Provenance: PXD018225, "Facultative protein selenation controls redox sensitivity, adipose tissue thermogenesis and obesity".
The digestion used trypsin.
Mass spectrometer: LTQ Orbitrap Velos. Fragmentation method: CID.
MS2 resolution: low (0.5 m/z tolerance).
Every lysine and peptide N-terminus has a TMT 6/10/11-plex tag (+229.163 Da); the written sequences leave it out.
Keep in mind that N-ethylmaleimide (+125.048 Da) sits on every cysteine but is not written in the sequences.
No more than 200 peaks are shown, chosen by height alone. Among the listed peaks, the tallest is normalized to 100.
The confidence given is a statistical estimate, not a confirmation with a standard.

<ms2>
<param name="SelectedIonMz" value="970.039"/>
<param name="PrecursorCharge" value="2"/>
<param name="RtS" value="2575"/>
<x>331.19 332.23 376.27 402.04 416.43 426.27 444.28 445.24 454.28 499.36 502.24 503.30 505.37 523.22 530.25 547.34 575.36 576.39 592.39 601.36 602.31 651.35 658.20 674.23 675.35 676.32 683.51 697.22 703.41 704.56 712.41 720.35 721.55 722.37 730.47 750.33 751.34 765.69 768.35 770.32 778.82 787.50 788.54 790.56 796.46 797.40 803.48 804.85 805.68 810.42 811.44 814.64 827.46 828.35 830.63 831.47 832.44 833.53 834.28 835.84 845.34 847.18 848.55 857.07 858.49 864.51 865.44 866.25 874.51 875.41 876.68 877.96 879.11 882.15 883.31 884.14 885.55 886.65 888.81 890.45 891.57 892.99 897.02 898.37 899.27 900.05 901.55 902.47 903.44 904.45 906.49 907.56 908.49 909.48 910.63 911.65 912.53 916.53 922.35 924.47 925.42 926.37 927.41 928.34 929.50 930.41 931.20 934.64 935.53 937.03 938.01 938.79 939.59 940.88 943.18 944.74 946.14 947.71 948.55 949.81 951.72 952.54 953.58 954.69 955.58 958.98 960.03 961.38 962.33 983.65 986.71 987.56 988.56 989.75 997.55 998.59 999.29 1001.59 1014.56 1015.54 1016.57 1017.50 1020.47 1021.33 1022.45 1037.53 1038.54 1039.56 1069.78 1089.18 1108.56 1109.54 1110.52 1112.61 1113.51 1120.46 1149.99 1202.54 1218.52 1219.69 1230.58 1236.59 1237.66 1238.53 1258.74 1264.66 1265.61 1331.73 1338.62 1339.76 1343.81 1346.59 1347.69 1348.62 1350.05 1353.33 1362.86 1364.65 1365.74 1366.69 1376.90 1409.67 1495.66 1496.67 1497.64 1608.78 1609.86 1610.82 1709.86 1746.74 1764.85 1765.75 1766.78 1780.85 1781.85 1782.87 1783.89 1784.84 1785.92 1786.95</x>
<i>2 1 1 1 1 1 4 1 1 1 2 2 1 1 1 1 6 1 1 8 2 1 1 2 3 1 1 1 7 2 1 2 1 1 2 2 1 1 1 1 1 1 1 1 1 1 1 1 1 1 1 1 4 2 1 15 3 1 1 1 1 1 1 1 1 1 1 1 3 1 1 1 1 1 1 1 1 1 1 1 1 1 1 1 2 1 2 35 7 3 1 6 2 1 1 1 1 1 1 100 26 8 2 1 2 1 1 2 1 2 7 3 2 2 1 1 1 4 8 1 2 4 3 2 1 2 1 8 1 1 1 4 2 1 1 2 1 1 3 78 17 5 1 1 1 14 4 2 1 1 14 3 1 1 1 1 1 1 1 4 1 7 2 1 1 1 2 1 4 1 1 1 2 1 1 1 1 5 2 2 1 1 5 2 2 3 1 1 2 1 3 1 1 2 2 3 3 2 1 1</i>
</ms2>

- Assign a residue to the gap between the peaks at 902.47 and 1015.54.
  Observed difference: 113.07. Matching residue: leucine or isoleucine (L/I). Residue mass: 113.08.

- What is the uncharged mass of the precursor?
  Using (m/z − 1.00728) × 2, the mass is 1938.063 Da.

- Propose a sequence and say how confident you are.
  TLMQQALPPEAQQVR
Estimated confidence: 0.99
Competing matches: n/a

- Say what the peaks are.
  924.47: y8; 1015.54: b7; 902.47: b6; 925.42: y8 iso1; 1016.57: b7 iso1; 831.47: b5; 1037.53: y9; 1108.56: y10; 601.36: y5; 903.44: b6 iso1; 703.41: b4; 1236.59: y11; 575.36: b3; 907.56: y8-NH3; 1495.66: y13; 1364.65: y12; 987.56: a7; 827.46: y7; 1338.62: b10; 444.28: b2; 1038.54: y9 iso1; 1219.69: y11-NH3; 1109.54: y10 iso1; 1764.85: b14; 874.51: a6; 832.44: b5 iso1; 1608.78: y14; 675.35: a4; 1365.74: y12 iso1; 331.19: b1; 908.49: y8-NH3 iso1; 602.31: y5 iso1; 1237.66: y11 iso1; 1496.67: y13 iso1; 704.56: b4 iso1; 828.35: y7 iso1; 445.24: b2 iso1; 1339.76: b10 iso1; 1609.86: y14 iso1; 1765.75: b14 iso1; 576.39: b3 iso1

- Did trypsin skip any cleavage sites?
  No site was missed.